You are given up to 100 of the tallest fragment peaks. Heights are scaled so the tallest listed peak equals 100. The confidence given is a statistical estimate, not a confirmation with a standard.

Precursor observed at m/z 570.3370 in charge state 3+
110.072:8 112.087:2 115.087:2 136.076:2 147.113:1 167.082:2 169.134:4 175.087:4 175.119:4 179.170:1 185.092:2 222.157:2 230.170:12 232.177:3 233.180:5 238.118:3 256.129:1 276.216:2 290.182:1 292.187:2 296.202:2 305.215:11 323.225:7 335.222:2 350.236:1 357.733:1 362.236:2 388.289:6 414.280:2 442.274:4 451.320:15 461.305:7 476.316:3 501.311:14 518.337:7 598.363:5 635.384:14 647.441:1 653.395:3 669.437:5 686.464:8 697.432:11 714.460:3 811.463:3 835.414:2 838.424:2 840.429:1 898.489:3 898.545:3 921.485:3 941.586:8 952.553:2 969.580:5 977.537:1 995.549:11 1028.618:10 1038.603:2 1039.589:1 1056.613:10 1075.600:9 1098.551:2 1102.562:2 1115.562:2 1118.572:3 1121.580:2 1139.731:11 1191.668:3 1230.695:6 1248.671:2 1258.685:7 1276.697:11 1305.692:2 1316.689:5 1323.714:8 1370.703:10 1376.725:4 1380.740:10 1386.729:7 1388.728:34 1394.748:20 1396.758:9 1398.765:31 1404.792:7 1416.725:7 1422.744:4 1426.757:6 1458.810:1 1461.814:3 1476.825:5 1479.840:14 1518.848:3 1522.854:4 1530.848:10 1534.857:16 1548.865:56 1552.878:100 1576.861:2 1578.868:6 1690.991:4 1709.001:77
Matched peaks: 451.320 = y_1 | 653.395 = y_2 | 811.463 = y_4 | 898.489 = y_5 | 995.549 = y_6 | 1191.668 = y_8 | 362.236 = b_1 | 518.337 = b_2 | 714.460 = b_4 | 357.733 = b_4^2 | 898.545 = b_6 | 969.580 = b_7 | 1056.613 = b_8 | 1258.685 = b_9 | 635.384 = y_2-H2O | 977.537 = y_6-H2O | 501.311 = b_2-NH3 | 598.363 = b_3-NH3 | 697.432 = b_4-NH3 | 952.553 = b_7-NH3 | 1038.603 = b_8-H2O | 1039.589 = b_8-NH3 | 686.464 = a_4 | 941.586 = a_7 | 1028.618 = a_8 | 1230.695 = a_9 | 1709.001 = p | 112.087 = imm. R-NH3 | 305.215 = whole tag
Peptide matches:
1) [+304.2071]-GRPVPSASW[+15.9949]K[+304.2071] (0.40)

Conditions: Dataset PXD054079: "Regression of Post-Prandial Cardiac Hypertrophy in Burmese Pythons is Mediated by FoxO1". Sample: Python bivittatus. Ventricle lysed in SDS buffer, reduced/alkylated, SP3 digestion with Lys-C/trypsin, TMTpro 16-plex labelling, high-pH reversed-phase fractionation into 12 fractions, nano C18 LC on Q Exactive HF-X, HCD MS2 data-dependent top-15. Sample details: material: heart ventricle tissue; mixed: pooled feeding timepoints (TMT multiplex). The digesting enzyme was trypsin. Analysis was carried out on Q Exactive HF-X. These are deconvoluted peaks, so an ion of higher charge, the precursor included, can appear at its 1+ m/z.